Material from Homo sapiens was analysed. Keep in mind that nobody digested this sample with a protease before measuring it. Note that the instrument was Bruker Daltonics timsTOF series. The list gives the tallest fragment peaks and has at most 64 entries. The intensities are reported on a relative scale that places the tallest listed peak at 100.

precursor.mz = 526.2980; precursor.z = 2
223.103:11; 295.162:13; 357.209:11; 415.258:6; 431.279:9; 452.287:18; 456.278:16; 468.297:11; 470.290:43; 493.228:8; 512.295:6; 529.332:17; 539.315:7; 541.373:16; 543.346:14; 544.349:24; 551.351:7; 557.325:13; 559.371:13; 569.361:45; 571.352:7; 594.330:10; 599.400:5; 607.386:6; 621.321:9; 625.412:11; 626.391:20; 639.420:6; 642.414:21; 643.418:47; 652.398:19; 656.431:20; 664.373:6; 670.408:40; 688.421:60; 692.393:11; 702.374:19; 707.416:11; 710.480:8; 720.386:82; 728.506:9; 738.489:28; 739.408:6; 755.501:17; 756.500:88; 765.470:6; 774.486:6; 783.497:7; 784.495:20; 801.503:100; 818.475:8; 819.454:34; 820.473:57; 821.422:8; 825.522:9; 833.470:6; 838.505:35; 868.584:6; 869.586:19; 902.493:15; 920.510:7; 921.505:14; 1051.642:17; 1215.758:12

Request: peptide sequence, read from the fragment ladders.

The 2+ precursor ion, m/z 526.2980, has neutral mass 1050.581 Da.

Take water plus a proton (19.018) as the start and read the y series from the C-terminus:
y? 431.279: +412.261 = an unresolved gap
y? 559.371: +128.092 = K
y? 688.421: +129.050 = E
y? 801.503: +113.082 = L/I
Last y ion to MH+: 250.09 = maybe C + F, or S + Y; order not shown

b series read N-terminus first; origin at a proton (1.007):
b? 493.228: +492.221 = an unresolved gap
b? 621.321: +128.093 = K
b? 720.386: +99.065 = V
b? 819.454: +99.068 = V
b? 920.510: +101.056 = T
Subtracting water and the last b ion from MH+: 113.07 = L/I

These singly charged ions give only part of the sequence: <gap 250.09>LEKVVTL. L stands for leucine or isoleucine, which have the same mass.

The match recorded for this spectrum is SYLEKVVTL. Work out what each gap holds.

250.09: SY, 250.095 by calculation
Its calculated mass is 1050.596 Da, and the precursor gives 1050.581.

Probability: 99%
What each peak is: y4 at 431.279, y5 at 559.371, y6 at 688.421, y7 at 801.503, b4 at 493.228, b5 at 621.321, b6 at 720.386, b7 at 819.454, b8 at 920.510, y5-H2O at 541.373, y6-H2O at 670.408, y7-H2O at 783.497, b6-H2O at 702.374, b8-H2O at 902.493, a2 at 223.103, a6 at 692.393, internal EKV at 357.209, internal EKVV at 456.278, internal LEKV at 470.290